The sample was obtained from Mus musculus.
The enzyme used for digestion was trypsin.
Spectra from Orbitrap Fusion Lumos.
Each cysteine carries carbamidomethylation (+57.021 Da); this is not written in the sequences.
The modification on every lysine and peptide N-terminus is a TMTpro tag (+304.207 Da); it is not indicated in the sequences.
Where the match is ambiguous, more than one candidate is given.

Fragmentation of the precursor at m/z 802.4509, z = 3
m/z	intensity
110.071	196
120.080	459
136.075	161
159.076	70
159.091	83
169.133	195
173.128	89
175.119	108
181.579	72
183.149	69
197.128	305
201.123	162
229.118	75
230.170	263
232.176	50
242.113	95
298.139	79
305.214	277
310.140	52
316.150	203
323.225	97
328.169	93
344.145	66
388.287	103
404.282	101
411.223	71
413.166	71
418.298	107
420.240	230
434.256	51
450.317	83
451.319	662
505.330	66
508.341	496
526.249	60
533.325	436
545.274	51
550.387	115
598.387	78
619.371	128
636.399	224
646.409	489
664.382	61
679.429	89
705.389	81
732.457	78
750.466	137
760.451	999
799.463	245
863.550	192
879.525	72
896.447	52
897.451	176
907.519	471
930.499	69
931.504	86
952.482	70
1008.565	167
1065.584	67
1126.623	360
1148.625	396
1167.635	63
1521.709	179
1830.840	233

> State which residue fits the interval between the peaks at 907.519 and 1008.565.
The spacing comes out at 101.046. That corresponds to threonine (T), residue mass 101.048.

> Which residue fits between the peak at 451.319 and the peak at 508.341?
The separation is 57.022, consistent with glycine (G) at residue mass 57.021.

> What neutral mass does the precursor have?
(m/z − 1.00728) × 3 = 2404.331 Da.

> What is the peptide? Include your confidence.
DLLNFTGTIPVMYQGK (prob. 99%)

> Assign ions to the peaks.
120.08 [immonium F], 136.08 [immonium Y], 159.08 [internal TG], 169.13 [internal PV-28], 197.13 [internal PV], 305.21 [tag ion], 328.17 [internal PVM], 420.24 [b1], 451.32 [y1], 505.33 [a2], 508.34 [y2], 533.33 [b2], 619.37 [y3-17], 636.40 [y3], 646.41 [b3], 732.46 [a4], 760.45 [b4], 799.46 [y4], 879.53 [a5], 907.52 [b5], 930.50 [y5], 1008.57 [b6], 1065.58 [b7], 1126.62 [y7], 1148.63 [b8-18]

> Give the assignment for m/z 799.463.
The signal at m/z 799.463 corresponds to y4, namely the last 4 residues (YQGK), charge 1+.

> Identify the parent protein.
Ubiquitin-conjugating enzyme E2 variant 3 (Uevld, Q3U1V6), residues 51 to 66.